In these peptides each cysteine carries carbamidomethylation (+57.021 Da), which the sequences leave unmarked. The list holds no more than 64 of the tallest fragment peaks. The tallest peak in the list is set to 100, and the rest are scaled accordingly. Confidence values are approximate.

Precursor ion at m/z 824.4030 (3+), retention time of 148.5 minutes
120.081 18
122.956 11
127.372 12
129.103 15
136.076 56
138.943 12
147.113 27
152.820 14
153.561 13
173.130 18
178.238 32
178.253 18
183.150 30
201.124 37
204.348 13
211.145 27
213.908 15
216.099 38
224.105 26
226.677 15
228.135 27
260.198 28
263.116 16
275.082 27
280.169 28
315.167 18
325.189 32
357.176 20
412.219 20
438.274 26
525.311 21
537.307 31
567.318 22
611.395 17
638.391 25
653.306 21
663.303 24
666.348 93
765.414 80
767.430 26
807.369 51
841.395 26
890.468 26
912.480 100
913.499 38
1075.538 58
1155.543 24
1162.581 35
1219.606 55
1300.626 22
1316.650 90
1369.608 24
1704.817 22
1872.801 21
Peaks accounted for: 147.11 [y1], 260.20 [y2], 537.31 [y4], 666.35 [y5], 765.41 [y6], 912.48 [y7], 1075.54 [y8], 1162.58 [y9], 1219.61 [y10], 1316.65 [y11], 201.12 [b2], 525.31 [b5], 638.39 [b6], 767.43 [b7], 1155.54 [b10], 129.10 [y1-H2O], 280.17 [b3-H2O], 173.13 [a2], 183.15 [int PI-CO], 211.15 [int PI], 228.14 [int IN], 275.08 [int NC], 325.19 [int PIN], 357.18 [int NLE], 412.22 [int SPIN], 438.27 [int PINL], 567.32 [int PINLE], 120.08 [imm. F], 136.08 [imm. Y]
Best candidate: ISPINLENCNPGSYFVENYIK (confidence 0.99)
Mods: only the fixed ones | Chemical formula: C111H167N27O35S | Monoisotopic mass: 2470.1839 Da | Intensity explained: 67% | Bonds covered: 14 of 20 | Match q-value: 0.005 | From protein: Abnormal cell migration protein 18-like fibronectin type I domain-containing protein (CELE_F25E2.2, G4SF79) | Location: 18-38 | Cleavage: one end was not made by the enzyme | Residues whose order the peaks leave open: I1-S2, P3-N5, N8-N10, N18-Y19

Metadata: Species: Caenorhabditis elegans. The sample: material: whole body; genotype: wild type; treatment: Pseudomonas lurida MYb11; time: 12 h post L4 (young adult); medium: peptone-free medium plates. Digestion protease: trypsin. Spectra from Orbitrap Fusion Lumos, fragmentation method HCD.